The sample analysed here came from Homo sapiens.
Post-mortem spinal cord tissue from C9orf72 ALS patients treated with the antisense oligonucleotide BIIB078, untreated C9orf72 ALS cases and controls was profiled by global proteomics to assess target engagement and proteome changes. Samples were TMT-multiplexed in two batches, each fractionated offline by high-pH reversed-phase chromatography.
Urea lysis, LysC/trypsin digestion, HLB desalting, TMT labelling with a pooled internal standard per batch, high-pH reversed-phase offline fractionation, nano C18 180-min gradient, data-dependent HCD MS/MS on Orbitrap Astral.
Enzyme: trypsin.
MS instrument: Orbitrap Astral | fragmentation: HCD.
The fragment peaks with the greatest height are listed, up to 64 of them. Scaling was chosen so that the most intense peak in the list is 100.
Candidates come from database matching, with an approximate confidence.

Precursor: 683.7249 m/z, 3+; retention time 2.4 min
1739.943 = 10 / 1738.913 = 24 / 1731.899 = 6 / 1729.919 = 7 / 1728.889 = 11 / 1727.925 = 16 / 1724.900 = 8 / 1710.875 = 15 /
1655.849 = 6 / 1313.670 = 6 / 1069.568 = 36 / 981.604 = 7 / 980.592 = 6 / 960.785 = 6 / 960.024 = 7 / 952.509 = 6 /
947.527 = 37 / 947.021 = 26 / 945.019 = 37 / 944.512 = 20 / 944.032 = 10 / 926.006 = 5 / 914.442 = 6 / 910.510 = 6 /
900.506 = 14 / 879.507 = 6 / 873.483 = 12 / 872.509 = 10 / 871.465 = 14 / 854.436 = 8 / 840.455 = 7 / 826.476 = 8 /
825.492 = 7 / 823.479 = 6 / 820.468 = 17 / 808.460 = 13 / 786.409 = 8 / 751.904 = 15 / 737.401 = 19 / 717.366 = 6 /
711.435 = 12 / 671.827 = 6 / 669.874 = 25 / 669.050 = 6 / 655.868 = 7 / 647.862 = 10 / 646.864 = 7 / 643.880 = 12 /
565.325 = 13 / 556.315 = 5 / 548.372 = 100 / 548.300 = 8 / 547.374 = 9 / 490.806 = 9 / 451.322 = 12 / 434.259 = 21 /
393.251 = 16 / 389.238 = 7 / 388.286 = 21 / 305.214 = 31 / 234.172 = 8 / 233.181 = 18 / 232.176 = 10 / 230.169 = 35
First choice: [TMTpro]-ENK[TMTpro]PTC[Carbamidomethyl]YPK[TMTpro] - secure
PTMs: a TMTpro tag on the N-terminus, a TMTpro tag on K3, carbamidomethylation on C6 and a TMTpro tag on K9; Chemical formula: C73[13C]21H152N16[15N]6O25S; Theoretical neutral mass: 2048.1546 Da; Error: -0.9 ppm; Bonds covered: 7 of 8; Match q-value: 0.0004; Source protein: Ubiquitin carboxyl-terminal hydrolase 8 (USP8, P40818); Protein positions: 743-751; Measured neutral mass: 2048.153 Da
What each peak is: tag ion at 305.214 | b1 at 434.259 | y1 at 451.322 | b3++ at 490.806 | b2 at 548.300 | y2 at 548.372 | b6++ at 669.874 | y3 at 711.435 | y8++ at 808.460 | y4-NH3 at 854.436 | y4 at 871.465 | b3 at 980.592 | b3 iso1 at 981.604 | y6 at 1069.568